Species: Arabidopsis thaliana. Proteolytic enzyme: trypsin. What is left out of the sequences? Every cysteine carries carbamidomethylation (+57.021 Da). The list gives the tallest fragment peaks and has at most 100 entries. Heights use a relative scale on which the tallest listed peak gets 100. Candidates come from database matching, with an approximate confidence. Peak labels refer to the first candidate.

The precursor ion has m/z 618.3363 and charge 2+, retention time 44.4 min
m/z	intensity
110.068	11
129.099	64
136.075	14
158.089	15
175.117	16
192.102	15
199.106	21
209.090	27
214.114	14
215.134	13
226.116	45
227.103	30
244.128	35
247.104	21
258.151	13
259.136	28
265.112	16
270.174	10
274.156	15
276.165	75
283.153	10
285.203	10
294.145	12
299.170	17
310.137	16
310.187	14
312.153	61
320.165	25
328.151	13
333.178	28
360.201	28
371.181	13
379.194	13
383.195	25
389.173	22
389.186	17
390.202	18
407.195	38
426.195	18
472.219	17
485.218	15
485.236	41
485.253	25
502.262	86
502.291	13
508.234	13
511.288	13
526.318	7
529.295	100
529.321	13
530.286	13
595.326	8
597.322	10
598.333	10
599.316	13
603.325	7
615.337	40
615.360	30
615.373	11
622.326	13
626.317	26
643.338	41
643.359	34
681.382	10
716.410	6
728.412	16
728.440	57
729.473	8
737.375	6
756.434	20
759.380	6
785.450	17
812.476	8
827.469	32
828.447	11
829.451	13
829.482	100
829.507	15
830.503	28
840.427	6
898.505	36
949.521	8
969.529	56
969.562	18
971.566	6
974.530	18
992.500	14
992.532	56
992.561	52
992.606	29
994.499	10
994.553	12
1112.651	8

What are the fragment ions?
y1 (175.117) | y2 (276.165) | y4 (502.262) | y5 (615.337) | y6 (728.440) | y7 (829.482) | y8 (992.532) | b2 (244.128) | b3 (407.195) | b4 (508.234) | y1-NH3 (158.089) | y2-H2O (258.151) | y2-NH3 (259.136) | y4-NH3 (485.236) | y5-H2O (597.322) | y5-H2O++ (299.170) | y8-H2O (974.530) | b2-H2O (226.116) | b2-NH3 (227.103) | b3-H2O (389.186) | b5-H2O (603.325) | b6-H2O (716.410) | a3 (379.194) | int(PET-H2O) (310.137) | int(PET) (328.151) | immonium Y (136.075)

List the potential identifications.
DKYTILPETR [very strong]

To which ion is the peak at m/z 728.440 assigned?
The ion y6 accounts for m/z 728.440: the last 6 residues (ILPETR), charge 1+.

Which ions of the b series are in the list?
b2, b3 and b4.

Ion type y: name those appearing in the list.
y1, y2, y4, y5, y6, y7 and y8.